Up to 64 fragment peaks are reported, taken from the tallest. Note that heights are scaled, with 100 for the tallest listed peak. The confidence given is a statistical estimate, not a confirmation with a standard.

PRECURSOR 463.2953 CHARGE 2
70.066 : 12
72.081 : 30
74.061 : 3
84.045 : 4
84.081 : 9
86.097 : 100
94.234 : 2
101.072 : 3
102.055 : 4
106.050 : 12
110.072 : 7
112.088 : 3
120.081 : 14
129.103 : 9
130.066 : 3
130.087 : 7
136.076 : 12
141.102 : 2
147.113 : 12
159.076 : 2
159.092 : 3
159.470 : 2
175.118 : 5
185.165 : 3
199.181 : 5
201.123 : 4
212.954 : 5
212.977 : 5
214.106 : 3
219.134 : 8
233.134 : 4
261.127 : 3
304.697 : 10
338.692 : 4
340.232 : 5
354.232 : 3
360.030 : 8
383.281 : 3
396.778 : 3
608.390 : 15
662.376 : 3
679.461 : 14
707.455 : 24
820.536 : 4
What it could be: {"ILRPQVLS": "90%"}
Mods: none | Chemical formula: C42H76N12O11 | Theoretical neutral mass: 924.5757 Da | Precursor error: +0.4 ppm | Share of listed intensity explained: 63% | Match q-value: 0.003 | Source protein: Vacuolar protein sorting 13 homolog C (VPS13C, E1BPX1) | Observed mass: 924.576 Da | Order not shown by the fragments: I1-Q5
Annotation:
70.066 : 12 [immonium P]
72.081 : 30 [immonium V]
74.061 : 3 [unassigned]
84.045 : 4 [immonium Q-17]
84.081 : 9 [unassigned]
86.097 : 100 [immonium L/I]
94.234 : 2 [unassigned]
101.072 : 3 [immonium Q]
102.055 : 4 [unassigned]
106.050 : 12 [y1]
110.072 : 7 [unassigned]
112.088 : 3 [immonium R-17]
120.081 : 14 [unassigned]
129.103 : 9 [unassigned]
130.066 : 3 [unassigned]
130.087 : 7 [unassigned]
136.076 : 12 [unassigned]
141.102 : 2 [unassigned]
147.113 : 12 [unassigned]
159.076 : 2 [unassigned]
159.092 : 3 [unassigned]
159.470 : 2 [unassigned]
175.118 : 5 [unassigned]
185.165 : 3 [unassigned]
199.181 : 5 [a2]
201.123 : 4 [y2-18]
212.954 : 5 [unassigned]
212.977 : 5 [unassigned]
214.106 : 3 [unassigned]
219.134 : 8 [y2]
233.134 : 4 [unassigned]
261.127 : 3 [unassigned]
304.697 : 10 [b5^2+]
338.692 : 4 [unassigned]
340.232 : 5 [unassigned]
354.232 : 3 [b6^2+]
360.030 : 8 [unassigned]
383.281 : 3 [unassigned]
396.778 : 3 [unassigned]
608.390 : 15 [b5]
662.376 : 3 [unassigned]
679.461 : 14 [a6]
707.455 : 24 [b6]
820.536 : 4 [b7]

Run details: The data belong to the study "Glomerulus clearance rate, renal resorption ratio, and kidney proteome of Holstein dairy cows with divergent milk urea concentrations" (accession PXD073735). Source organism: Bos taurus. Sample conditions: strain: German Holstein; material: kidney cortex and medulla; medium: total mixed ration, 15% crude protein. Cleavage enzyme: trypsin. The data come from Q Exactive HF.